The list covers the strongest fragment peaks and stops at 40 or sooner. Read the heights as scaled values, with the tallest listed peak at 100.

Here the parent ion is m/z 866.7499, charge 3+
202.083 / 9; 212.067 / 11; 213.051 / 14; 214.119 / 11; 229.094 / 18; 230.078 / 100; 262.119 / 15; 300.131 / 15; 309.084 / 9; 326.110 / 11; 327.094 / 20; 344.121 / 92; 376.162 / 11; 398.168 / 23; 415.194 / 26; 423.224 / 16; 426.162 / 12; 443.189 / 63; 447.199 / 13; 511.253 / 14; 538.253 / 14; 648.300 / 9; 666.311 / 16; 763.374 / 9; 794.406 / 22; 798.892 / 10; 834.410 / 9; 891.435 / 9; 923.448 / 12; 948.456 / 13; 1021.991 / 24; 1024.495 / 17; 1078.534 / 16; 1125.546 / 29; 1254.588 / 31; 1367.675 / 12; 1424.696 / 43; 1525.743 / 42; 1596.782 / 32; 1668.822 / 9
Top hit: NDNVIFNNAATGLETTEKQDFEK
Confidence: 0.99
Mods: none | Chemical formula: C111H172N30O42 | Calculated monoisotopic mass: 2597.2245 Da | Matched intensity: 94% | Cleavages seen: 19 of 22 | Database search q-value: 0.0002 | Species: Galleria mellonella | Precursor neutral mass: 2597.228 Da | Order not fixed by the main ion series: N1-D2, F21-K23
Assigned peaks:
  202.083 a2
  212.067 b2-H2O
  213.051 b2-NH3
  214.119 int NV
  229.094 int NN
  230.078 b2
  262.119 int FN
  300.131 int NNA
  326.110 b3-H2O
  327.094 b3-NH3
  344.121 b3
  376.162 int FNN
  415.194 a4
  423.224 y3
  426.162 b4-NH3
  443.189 b4
  447.199 int FNNA
  538.253 y4
  648.300 y5-H2O
  666.311 y5
  763.374 y13++
  794.406 y6
  798.892 y14++
  834.410 y15++
  891.435 y16++
  923.448 y7
  948.456 y17++
  1021.991 y18++
  1024.495 y8
  1078.534 y19++
  1125.546 y9
  1254.588 y10
  1367.675 y11
  1424.696 y12
  1525.743 y13
  1596.782 y14

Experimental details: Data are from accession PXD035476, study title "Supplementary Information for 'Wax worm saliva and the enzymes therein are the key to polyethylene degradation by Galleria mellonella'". The origin of the sample is Galleria mellonella. Sample conditions: material: saliva; time: larva; medium: beeswax. The digestion used trypsin. The peptides were measured on Q Exactive HF.